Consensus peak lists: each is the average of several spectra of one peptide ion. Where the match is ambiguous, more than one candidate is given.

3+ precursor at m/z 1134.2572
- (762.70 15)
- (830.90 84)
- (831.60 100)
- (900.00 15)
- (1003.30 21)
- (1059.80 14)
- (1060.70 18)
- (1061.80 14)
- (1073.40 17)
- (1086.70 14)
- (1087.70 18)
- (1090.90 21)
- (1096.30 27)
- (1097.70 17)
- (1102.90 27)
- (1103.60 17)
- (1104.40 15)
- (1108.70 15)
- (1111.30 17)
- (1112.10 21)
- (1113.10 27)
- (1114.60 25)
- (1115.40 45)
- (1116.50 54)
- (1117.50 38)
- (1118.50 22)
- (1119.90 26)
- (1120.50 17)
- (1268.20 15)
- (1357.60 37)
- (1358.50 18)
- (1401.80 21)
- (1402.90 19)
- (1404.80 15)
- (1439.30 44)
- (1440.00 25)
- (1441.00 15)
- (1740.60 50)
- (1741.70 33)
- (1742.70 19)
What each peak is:
m/z 762.70: y6
m/z 830.90: y14^2
m/z 1003.30: y17^2
m/z 1060.70: y18^2
m/z 1090.90: b20^2
m/z 1097.70: b10
m/z 1357.60: y24^2
m/z 1401.80: b25^2
Match: VQALIYPALQALDMNVPSQQENSQYPLLTR
Estimated probability: 60%

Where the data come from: The sample was sourced from Rattus norvegicus. The data were collected using CID fragmentation. Fragments were measured at unit resolution, so match them within 0.5 m/z.